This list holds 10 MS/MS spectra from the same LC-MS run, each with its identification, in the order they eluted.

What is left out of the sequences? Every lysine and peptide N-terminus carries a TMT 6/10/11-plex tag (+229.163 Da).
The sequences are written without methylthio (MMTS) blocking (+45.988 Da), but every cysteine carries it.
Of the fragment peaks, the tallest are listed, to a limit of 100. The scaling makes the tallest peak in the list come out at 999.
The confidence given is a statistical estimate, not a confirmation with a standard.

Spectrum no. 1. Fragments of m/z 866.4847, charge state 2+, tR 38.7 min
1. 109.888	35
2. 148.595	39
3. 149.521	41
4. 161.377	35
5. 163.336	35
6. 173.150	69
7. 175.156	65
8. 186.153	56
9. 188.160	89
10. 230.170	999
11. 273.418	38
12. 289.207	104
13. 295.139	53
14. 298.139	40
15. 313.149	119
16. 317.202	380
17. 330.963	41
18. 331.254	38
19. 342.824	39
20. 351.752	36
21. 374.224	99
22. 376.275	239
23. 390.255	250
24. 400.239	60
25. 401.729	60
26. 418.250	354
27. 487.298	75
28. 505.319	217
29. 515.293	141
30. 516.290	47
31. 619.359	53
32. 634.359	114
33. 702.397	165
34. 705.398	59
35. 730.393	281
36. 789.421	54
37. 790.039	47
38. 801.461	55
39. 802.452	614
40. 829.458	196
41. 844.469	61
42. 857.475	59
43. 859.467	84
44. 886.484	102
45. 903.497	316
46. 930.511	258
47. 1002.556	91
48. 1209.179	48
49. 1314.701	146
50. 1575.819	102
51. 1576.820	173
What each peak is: cleaved tag = 230.170, a1 = 289.207, PSQ-H2O internal = 295.139, PAE internal = 298.139, PSQ internal = 313.149, b1 = 317.202, y1 = 376.275, a2 = 390.255, b2-H2O = 400.239, b2 = 418.250, y2 = 505.319, y3 = 634.359, a5 = 702.397, y4 = 705.398, b5 = 730.393, a6 = 801.461, y5 = 802.452, b6 = 829.458, precursor-H2O++ = 857.475, y6-NH3 = 886.484, y6 = 903.497, b7 = 930.511, y7 = 1002.556, y10 = 1314.701
Likeliest peptide: STPSQVTPAEEK (prob. 0.99)

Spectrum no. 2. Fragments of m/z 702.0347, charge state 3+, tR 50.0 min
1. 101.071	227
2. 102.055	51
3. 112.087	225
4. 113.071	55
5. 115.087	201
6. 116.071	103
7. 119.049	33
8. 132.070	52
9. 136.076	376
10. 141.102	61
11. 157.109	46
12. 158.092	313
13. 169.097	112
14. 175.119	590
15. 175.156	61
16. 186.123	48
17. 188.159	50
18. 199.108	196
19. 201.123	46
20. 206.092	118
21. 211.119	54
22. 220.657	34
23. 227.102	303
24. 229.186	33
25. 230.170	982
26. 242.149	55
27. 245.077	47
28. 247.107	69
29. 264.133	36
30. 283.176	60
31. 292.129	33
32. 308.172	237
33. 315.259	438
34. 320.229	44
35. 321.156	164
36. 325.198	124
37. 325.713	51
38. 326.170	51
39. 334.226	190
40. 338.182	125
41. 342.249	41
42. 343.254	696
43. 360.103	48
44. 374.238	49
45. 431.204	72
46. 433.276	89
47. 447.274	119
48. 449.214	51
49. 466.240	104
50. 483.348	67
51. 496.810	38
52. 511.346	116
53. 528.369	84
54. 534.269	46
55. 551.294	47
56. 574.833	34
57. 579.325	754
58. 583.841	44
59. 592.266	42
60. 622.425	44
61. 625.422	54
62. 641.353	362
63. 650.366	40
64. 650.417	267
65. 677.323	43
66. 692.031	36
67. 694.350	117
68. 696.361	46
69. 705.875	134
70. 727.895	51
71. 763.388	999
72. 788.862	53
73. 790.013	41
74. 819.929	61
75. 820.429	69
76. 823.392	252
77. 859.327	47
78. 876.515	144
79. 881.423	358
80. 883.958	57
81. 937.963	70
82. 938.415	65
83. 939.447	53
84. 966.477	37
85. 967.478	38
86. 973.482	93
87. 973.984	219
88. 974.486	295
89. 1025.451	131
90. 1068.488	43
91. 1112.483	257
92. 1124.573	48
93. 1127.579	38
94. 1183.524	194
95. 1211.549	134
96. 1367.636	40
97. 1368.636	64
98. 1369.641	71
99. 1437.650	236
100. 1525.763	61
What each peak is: Q immonium = 101.071, E immonium = 102.055, R-NH3 immonium = 112.087, Y immonium = 136.076, PA-CO internal = 141.102, y1-H2O = 157.109, y1-NH3 = 158.092, PA internal = 169.097, y1 = 175.119, PE-CO internal = 199.108, PE internal = 227.102, cleaved tag = 230.170, IQ internal = 242.149, DE internal = 245.077, QY-CO internal = 264.133, QY internal = 292.129, a1 = 315.259, y2-NH3 = 321.156, PAR internal = 325.198, b4-NH3++ = 325.713, PEV internal = 326.170, b4++ = 334.226, y2 = 338.182, b1 = 343.254, DED internal = 360.103, b5-NH3++ = 374.238, b6++ = 447.274, y3-NH3 = 449.214, y3 = 466.240, a3 = 483.348, b7++ = 496.810, b3 = 511.346, PARPE internal = 551.294, b9-H2O++ = 574.833, y4 = 579.325, b9++ = 583.841, b10++ = 641.353, b4-NH3 = 650.417, y5-NH3 = 677.323, y5 = 694.350, precursor-NH3+++ = 696.361, b11++ = 705.875, b12++ = 763.388, y13-NH3++ = 788.862, b13++ = 819.929, b13++ M+1 = 820.429, y6 = 823.392, b6-NH3 = 876.515, y15++ = 881.423, b14++ = 883.958, y7 = 938.415, y8 = 1025.451, y9 = 1112.483, y10 = 1211.549, y12 = 1437.650, b12 = 1525.763
Likeliest peptide: LPARPEVSSDEDIQYR (prob. 0.99)

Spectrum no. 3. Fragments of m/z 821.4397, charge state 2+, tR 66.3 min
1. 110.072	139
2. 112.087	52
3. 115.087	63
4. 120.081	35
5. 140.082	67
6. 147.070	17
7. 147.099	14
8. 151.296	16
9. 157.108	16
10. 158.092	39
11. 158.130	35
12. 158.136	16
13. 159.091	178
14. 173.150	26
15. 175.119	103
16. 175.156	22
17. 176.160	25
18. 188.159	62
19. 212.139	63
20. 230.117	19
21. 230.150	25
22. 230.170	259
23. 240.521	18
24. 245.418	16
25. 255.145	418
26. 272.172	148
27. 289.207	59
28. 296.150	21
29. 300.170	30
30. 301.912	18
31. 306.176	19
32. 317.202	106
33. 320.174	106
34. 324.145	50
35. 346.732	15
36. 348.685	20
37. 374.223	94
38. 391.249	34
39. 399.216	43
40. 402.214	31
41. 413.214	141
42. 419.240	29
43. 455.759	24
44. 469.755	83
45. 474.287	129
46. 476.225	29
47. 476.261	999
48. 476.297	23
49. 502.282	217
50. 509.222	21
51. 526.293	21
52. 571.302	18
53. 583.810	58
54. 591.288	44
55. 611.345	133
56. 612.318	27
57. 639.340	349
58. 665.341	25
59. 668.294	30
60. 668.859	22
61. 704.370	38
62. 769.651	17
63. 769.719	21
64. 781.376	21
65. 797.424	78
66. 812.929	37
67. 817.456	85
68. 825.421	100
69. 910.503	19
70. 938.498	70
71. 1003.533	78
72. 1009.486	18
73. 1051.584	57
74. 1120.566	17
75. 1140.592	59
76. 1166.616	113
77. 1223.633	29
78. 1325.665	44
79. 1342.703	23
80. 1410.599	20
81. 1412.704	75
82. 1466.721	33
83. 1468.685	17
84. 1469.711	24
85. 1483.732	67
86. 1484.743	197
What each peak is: H immonium = 110.072, R-NH3 immonium = 112.087, F immonium = 120.081, y1-H2O = 157.108, y1-NH3 = 158.092, W immonium = 159.091, y1 = 175.119, cleaved tag = 230.170, y2-NH3 = 255.145, y2 = 272.172, a1 = 289.207, HW-CO internal = 296.150, WL internal = 300.170, b1 = 317.202, HW internal = 324.145, b2 = 374.223, y3-NH3 = 402.214, y3 = 419.240, b6++ = 469.755, a3 = 474.287, y4 = 476.261, b3 = 502.282, GQHW internal = 509.222, b7++ = 526.293, b8++ = 583.810, y5 = 591.288, a4 = 611.345, b9++ = 612.318, b4 = 639.340, y6 = 704.370, a5 = 797.424, precursor-NH3++ = 812.929, y7 = 817.456, b5 = 825.421, a6 = 910.503, b6 = 938.498, y8 = 1003.533, b7 = 1051.584, y9 = 1140.592, b8 = 1166.616, b9 = 1223.633, y11 = 1325.665
Likeliest peptide: SGQHWLLDGFPR (prob. 0.99)

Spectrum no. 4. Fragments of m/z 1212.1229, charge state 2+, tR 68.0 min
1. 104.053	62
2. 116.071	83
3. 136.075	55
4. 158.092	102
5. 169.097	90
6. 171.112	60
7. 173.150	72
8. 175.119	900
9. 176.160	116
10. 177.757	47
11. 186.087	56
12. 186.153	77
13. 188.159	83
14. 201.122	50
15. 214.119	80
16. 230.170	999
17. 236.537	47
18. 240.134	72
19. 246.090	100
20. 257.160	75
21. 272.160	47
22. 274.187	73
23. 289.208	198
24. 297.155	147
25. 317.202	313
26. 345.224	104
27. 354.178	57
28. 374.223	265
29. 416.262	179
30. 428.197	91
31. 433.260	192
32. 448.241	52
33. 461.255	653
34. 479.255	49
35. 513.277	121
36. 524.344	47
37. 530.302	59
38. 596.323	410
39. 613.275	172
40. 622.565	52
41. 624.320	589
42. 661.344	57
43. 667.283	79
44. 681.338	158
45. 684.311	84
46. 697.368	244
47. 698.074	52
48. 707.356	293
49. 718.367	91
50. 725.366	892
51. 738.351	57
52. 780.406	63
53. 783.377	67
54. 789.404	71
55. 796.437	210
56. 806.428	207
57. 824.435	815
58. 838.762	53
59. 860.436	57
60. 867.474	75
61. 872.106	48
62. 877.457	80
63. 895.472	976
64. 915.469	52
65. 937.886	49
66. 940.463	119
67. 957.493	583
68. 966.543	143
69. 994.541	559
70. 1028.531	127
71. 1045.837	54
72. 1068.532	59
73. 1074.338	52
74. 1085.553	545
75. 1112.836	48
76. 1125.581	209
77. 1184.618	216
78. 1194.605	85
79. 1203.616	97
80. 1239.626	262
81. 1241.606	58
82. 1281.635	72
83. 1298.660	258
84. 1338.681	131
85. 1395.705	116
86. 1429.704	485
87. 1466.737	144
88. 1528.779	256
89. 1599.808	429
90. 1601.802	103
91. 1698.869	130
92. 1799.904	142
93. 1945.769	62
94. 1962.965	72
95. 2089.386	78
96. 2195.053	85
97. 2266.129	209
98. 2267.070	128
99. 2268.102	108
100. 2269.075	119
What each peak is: M immonium = 104.053, Y immonium = 136.075, y1-NH3 = 158.092, AP internal = 169.097, VA internal = 171.112, y1 = 175.119, NA internal = 186.087, TV internal = 201.122, NV internal = 214.119, cleaved tag = 230.170, APA internal = 240.134, MN internal = 246.090, y2-NH3 = 257.160, TVA internal = 272.160, y2 = 274.187, a1 = 289.208, GAPA internal = 297.155, b1 = 317.202, y3 = 345.224, b2 = 374.223, y4 = 416.262, PAAGM internal = 428.197, a3 = 433.260, b3 = 461.255, y5-NH3 = 513.277, y5 = 530.302, a4 = 596.323, b4 = 624.320, y6 = 661.344, a5 = 697.368, b5-H2O = 707.356, y7 = 718.367, b5 = 725.366, y8 = 789.404, a6 = 796.437, b6-H2O = 806.428, b6 = 824.435, y9 = 860.436, a7 = 867.474, b7-H2O = 877.457, b7 = 895.472, y10-NH3 = 940.463, y10 = 957.493, a8 = 966.543, b8 = 994.541, y11 = 1028.531, y12-NH3 = 1068.532, y12 = 1085.553, b9 = 1125.581, y13 = 1184.618, precursor-NH3++ = 1203.616, b10 = 1239.626, y14-NH3 = 1281.635, y14 = 1298.660, b11 = 1338.681, b12 = 1395.705, y15 = 1429.704, b13 = 1466.737, y16 = 1528.779, y17 = 1599.808, y18 = 1698.869
Likeliest peptide: SGSYTVAVMNVGAPAAGMNAAVR (prob. 0.99)

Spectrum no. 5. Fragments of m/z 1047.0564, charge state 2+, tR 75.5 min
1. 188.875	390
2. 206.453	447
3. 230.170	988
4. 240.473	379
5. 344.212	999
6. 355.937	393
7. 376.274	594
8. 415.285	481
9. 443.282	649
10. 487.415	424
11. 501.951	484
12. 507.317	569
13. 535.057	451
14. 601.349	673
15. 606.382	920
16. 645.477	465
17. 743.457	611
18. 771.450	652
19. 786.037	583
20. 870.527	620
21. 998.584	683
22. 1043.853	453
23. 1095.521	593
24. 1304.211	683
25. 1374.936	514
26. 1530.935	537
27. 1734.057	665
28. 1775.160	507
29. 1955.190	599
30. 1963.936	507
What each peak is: cleaved tag = 230.170, b1 = 344.212, y1 = 376.274, a2 = 415.285, b2 = 443.282, y2 = 507.317, b4 = 601.349, y3 = 606.382, a6 = 743.457, b6 = 771.450, b7 = 870.527, b9 = 998.584, y8 = 1095.521
Likeliest peptide: NVGTGLVGAPACGDVMK (prob. 0.99)

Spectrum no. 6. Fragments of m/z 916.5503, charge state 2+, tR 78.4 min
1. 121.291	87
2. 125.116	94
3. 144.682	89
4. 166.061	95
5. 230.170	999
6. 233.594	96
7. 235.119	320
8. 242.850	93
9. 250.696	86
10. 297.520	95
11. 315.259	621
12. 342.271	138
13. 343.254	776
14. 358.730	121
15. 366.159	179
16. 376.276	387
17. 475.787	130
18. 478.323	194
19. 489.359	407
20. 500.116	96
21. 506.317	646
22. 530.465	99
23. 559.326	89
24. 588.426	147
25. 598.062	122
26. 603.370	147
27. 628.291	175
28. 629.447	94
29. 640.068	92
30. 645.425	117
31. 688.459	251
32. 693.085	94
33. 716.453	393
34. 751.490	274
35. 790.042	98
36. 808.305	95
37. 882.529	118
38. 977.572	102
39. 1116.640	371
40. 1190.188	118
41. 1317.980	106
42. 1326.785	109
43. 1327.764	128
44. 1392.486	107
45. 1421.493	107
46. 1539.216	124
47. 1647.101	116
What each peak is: cleaved tag = 230.170, PH internal = 235.119, a1 = 315.259, b1 = 343.254, PHM internal = 366.159, y1 = 376.276, b6++ = 475.787, a2 = 478.323, y2 = 489.359, b2 = 506.317, y3 = 588.426, b3 = 603.370, PHMYV internal = 628.291, a4 = 688.459, b4 = 716.453, y4 = 751.490, y5 = 882.529, y7 = 1116.640, y9 = 1326.785
Likeliest peptide: IYPLPHMYVIK (prob. 0.99)

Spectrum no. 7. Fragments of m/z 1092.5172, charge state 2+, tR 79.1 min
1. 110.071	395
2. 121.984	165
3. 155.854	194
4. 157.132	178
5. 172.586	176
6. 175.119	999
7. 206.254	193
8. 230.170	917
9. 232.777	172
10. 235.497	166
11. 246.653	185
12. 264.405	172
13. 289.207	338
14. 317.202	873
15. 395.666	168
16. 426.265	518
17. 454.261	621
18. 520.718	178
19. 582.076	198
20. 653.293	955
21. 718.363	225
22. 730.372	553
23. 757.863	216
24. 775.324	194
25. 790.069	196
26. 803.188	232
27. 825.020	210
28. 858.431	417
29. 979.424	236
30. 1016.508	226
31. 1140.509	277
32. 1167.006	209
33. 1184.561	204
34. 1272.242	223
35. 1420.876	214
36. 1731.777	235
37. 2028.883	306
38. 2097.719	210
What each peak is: H immonium = 110.071, y1 = 175.119, cleaved tag = 230.170, a1 = 289.207, b1 = 317.202, a2 = 426.265, b2 = 454.261, y5 = 653.293, b4 = 730.372, b11-NH3++ = 757.863, b5 = 858.431, b8-H2O = 1184.561
Likeliest peptide: SHFEQWGTLTDCVVMR (prob. 0.90)

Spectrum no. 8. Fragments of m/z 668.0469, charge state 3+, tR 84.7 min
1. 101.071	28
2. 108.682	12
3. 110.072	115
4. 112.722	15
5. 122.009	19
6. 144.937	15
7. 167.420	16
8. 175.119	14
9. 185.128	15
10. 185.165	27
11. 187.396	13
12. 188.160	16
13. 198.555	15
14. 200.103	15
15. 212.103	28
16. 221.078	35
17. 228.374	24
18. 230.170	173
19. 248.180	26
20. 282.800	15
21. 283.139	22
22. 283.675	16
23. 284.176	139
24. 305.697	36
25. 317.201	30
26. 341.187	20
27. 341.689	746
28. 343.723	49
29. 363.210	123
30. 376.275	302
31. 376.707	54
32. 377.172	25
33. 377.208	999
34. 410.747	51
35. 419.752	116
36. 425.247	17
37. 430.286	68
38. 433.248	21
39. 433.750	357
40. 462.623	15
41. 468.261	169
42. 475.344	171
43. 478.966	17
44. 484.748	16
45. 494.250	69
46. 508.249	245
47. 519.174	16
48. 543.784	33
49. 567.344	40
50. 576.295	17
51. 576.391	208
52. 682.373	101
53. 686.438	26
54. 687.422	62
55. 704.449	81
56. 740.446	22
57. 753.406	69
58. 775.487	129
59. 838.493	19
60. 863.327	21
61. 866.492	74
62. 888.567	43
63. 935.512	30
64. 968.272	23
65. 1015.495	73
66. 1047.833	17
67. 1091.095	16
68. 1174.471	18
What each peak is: Q immonium = 101.071, H immonium = 110.072, AL internal = 185.128, AQ internal = 200.103, cleaved tag = 230.170, b3++ = 284.176, b1 = 317.201, b4++ = 341.689, y4-H2O++ = 343.723, y1 = 376.275, b5++ = 377.208, b2 = 430.286, b6++ = 433.750, y2 = 475.344, b7++ = 508.249, b3 = 567.344, y3 = 576.391, b4 = 682.373, y4-H2O = 686.438, y4-NH3 = 687.422, y4 = 704.449, b5 = 753.406, y5 = 775.487, a6 = 838.493, b6 = 866.492, y6 = 888.567, b7 = 1015.495
Likeliest peptide: SLHDALCVLAQTVK (prob. 0.99)

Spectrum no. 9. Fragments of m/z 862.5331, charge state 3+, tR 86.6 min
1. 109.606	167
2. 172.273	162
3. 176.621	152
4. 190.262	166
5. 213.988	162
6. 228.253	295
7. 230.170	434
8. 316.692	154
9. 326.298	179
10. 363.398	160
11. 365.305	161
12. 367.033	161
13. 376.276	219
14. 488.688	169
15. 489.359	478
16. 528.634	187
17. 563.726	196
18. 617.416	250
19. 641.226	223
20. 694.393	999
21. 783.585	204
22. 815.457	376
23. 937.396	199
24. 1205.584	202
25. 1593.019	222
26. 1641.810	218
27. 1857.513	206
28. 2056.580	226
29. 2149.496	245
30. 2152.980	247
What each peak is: cleaved tag = 230.170, y1 = 376.276, y2 = 489.359, y3 = 617.416, b8++ = 694.393, b10++ = 815.457
Likeliest peptide: SKLENLEDLEIIIQLK (prob. 0.90)

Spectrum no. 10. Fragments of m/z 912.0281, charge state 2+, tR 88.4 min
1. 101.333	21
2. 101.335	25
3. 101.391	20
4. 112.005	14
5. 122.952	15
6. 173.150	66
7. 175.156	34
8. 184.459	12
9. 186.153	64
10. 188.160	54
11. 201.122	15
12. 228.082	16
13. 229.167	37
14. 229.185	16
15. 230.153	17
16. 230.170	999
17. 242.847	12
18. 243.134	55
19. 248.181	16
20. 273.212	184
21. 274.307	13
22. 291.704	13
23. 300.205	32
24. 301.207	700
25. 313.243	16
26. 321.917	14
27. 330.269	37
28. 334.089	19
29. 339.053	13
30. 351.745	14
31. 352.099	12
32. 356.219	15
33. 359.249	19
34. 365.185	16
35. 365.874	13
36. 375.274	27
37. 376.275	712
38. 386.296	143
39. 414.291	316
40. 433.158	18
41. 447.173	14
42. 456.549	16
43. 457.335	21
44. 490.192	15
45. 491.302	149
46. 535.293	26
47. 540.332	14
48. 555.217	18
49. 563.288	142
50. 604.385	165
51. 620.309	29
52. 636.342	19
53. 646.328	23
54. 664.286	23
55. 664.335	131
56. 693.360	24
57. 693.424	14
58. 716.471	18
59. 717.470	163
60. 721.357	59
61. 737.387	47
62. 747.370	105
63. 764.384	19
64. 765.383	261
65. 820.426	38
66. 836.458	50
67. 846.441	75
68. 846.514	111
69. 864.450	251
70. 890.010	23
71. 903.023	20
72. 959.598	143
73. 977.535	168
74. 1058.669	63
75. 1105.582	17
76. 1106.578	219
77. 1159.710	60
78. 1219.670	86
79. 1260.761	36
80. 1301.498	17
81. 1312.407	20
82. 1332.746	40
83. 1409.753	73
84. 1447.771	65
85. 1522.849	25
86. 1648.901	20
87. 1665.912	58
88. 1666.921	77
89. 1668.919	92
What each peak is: TV internal = 201.122, cleaved tag = 230.170, LE internal = 243.134, a1 = 273.212, b1 = 301.207, CTT-H2O internal = 334.089, CTT internal = 352.099, LEL internal = 356.219, y1-NH3 = 359.249, y1 = 376.275, a2 = 386.296, b2 = 414.291, y2 = 491.302, a3 = 535.293, b3 = 563.288, y3 = 604.385, a4 = 636.342, b4-H2O = 646.328, b4 = 664.335, y4 = 717.470, a5 = 737.387, b5-H2O = 747.370, b5 = 765.383, a6 = 836.458, b6-H2O = 846.441, y5 = 846.514, b6 = 864.450, precursor-H2O++ = 903.023, y6 = 959.598, b7 = 977.535, y7 = 1058.669, b8 = 1106.578, y8 = 1159.710, b9 = 1219.670, y9 = 1260.761, b10 = 1332.746, y10 = 1409.753, b11 = 1447.771, y11 = 1522.849
Likeliest peptide: AICTTVLELLDK (prob. 0.99)

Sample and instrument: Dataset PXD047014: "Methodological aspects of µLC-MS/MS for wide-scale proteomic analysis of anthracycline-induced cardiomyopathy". Derived from Oryctolagus cuniculus. Recorded for this sample: strain: New Zealand White; material: left ventricular myocardium; tmt channels: daunorubicin-treated and saline control, 3 animals each. Proteolysis was carried out with trypsin. Run on Q Exactive, fragmented with HCD.